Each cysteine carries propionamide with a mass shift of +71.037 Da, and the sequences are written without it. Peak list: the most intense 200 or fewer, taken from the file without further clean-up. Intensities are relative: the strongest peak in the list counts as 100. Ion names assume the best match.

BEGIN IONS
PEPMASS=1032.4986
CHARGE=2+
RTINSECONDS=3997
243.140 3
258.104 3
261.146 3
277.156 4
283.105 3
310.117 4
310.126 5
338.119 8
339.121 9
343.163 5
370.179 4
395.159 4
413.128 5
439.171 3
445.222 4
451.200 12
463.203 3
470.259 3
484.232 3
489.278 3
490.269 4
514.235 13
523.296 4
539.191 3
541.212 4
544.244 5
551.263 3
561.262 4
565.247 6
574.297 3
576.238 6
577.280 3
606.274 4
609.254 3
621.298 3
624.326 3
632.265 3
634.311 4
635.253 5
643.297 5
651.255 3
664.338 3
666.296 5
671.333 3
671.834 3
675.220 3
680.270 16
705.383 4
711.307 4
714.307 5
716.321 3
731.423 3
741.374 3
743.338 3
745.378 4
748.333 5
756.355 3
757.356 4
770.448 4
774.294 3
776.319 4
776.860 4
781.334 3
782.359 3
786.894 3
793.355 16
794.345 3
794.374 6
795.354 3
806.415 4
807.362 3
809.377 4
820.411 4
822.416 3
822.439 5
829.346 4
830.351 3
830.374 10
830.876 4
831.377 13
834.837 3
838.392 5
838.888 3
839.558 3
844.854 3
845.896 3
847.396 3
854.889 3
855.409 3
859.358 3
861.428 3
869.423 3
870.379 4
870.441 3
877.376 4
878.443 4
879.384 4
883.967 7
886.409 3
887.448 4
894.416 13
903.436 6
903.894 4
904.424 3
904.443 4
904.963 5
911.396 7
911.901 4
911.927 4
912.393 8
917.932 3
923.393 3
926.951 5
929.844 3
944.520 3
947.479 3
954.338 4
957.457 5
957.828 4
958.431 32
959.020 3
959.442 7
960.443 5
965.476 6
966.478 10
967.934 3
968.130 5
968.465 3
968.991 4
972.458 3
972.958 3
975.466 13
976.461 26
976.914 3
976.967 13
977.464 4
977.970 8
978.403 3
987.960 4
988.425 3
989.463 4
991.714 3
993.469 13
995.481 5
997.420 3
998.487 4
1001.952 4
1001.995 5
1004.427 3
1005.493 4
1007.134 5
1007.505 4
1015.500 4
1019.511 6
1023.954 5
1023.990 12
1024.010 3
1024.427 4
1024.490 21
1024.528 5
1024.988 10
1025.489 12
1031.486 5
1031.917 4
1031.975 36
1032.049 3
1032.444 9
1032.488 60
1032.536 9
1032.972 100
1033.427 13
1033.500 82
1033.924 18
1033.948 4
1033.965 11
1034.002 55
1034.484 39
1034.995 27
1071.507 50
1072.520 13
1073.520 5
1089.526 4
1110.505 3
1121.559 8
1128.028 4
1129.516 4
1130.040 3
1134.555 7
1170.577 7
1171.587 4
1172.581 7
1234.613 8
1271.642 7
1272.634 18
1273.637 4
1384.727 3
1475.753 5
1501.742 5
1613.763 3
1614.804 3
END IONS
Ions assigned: 310.126 (a2+), 338.119 (b2+), 343.163 (int IND), 451.200 (b3+), 514.235 (y4+), 565.247 (b4+), 577.280 (y10-NH3++), 680.270 (b5+), 741.374 (y13-H2O++), 743.338 (y6+), 776.319 (b6-NH3+), 793.355 (b6+), 830.374 (y7+), 855.409 (y15-NH3++), 877.376 (b7-NH3+), 894.416 (b7+), 958.431 (y8+), 959.442 (y8+ isotope), 960.443 (y8+ 2nd isotope), 965.476 (a8+), 975.466 (b8-H2O+), 976.461 (b8-NH3+), 977.464 (b8-NH3+ isotope), 993.469 (b8+), 1023.990 (precursor-NH3++), 1024.490 (precursor-NH3++ isotope), 1024.988 (precursor-NH3++ 2nd isotope), 1025.489 (precursor-NH3++ 3rd isotope), 1032.488 (precursor++), 1071.507 (y9+), 1072.520 (y9+ isotope), 1073.520 (y9+ 2nd isotope), 1089.526 (b9-NH3+), 1170.577 (y10+), 1171.587 (y10+ isotope), 1234.613 (b10+), 1271.642 (y11+), 1384.727 (y12+), 1613.763 (y14+)
Hits:
  CYINDLTVIQSTQGM[+15.9949]YK: 0.99
Mods: oxidation on M15
Molecular formula: C89H142N22O30S2
Theoretical neutral mass: 2062.9704 Da
Share of listed intensity explained: 30%
Backbone bonds with an ion: 11 of 16
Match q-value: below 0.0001
Protein's organism: Homo sapiens
Measured neutral mass: 2062.983 Da
Order not fixed by the main ion series: C1-Y2, T12-Q13, G14-K17

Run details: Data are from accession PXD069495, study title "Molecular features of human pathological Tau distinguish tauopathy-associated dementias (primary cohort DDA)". The material is from Homo sapiens. Sample conditions: material: cerebral cortex; clinical group: chronic traumatic encephalopathy; extract: sarkosyl-insoluble fraction. The peptides come from proteins digested with trypsin. Acquired on timsTOF Pro.